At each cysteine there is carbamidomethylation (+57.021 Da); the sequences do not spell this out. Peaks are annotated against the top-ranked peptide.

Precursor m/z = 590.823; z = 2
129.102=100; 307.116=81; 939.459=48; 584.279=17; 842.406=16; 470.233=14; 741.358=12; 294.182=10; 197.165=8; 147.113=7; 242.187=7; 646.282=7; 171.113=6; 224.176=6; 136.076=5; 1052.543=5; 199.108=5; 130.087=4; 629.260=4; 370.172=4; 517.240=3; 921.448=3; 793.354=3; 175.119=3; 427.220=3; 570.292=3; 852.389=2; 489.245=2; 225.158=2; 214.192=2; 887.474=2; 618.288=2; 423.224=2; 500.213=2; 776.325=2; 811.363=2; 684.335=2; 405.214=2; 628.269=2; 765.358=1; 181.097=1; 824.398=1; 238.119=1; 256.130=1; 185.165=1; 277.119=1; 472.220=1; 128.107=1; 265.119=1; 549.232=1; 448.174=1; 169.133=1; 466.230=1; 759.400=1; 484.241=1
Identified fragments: 147.113 = y1+; 294.182 = y2+; 423.224 = y3+; 570.292 = y4+; 684.335 = y5+; 741.358 = y6+; 842.406 = y7+; 939.459 = y8+; 470.233 = y8++; 1052.543 = y9+; 242.187 = b2+; 129.102 = y1-H2O+; 130.087 = y1-NH3+; 405.214 = y3-H2O+; 824.398 = y7-H2O+; 921.448 = y8-H2O+; 224.176 = b2-H2O+; 225.158 = b2-NH3+; 214.192 = a2+; 238.119 = internal-PTG-H2O; 256.130 = internal-PTG; 370.172 = internal-PTGN; 517.240 = internal-PTGNF; 646.282 = internal-PTGNFE
Ranking:
#1 KLPTGNFEFK (0.99)
Calculated monoisotopic mass: 1179.6288 Da; Bonds covered: 9 of 9; Precursor neutral mass: 1179.631 Da

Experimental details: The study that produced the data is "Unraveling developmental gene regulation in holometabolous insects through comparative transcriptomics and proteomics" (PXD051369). Source species: Bombyx mori. Sample details: material: whole animal; time: egg, freshly laid (white); stage: egg. Protein digestion was performed with trypsin. Note that the data were acquired on Orbitrap Exploris 480 with HCD fragmentation.